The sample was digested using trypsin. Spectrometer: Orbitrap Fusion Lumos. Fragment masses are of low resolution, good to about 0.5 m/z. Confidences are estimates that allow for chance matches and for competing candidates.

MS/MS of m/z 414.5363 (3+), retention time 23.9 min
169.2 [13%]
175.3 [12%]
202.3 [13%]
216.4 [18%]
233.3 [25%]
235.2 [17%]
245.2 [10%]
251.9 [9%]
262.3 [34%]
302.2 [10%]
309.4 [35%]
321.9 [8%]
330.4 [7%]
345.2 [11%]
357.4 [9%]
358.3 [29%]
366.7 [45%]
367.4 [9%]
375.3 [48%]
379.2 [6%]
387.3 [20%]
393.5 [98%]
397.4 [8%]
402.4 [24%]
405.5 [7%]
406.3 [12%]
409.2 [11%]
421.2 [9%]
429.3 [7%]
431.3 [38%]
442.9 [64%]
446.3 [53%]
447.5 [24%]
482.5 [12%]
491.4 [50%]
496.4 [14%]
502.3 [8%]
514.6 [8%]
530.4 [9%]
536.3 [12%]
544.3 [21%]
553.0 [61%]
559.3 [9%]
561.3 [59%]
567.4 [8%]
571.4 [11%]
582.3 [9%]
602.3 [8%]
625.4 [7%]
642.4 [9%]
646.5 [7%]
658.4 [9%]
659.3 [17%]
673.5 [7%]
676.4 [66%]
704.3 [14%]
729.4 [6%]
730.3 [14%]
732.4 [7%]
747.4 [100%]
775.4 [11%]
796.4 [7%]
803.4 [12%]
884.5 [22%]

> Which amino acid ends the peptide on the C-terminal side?
Arginine, i.e. R.

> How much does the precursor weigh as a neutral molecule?
1240.587 Da, found by subtracting 1.00728 from the m/z and multiplying the difference by 3.

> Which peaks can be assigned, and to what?
175.3 y1, 262.3 y2, 375.3 y3, 446.3 y4, 561.3 y5, 676.4 y6, 747.4 y7, 884.5 y8, 442.9 y8^2, 491.4 y9^2, 796.4 b7, 245.2 y2-NH3, 429.3 y4-NH3, 544.3 y5-NH3, 658.4 y6-H2O, 659.3 y6-NH3, 729.4 y7-H2O, 730.3 y7-NH3, 233.3 a2, 358.3 b3 or y3-NH3

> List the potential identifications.
M(ox)LPHADDAISR
P(correct): 0.99
Also possible: -

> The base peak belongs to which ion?
That peak, m/z 747.4, is y7: the last 7 residues (ADDAISR), charge 1+.

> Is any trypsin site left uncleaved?
No missed sites.

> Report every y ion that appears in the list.
y1, y2, y3, y4, y5, y6, y7, y8 and y9.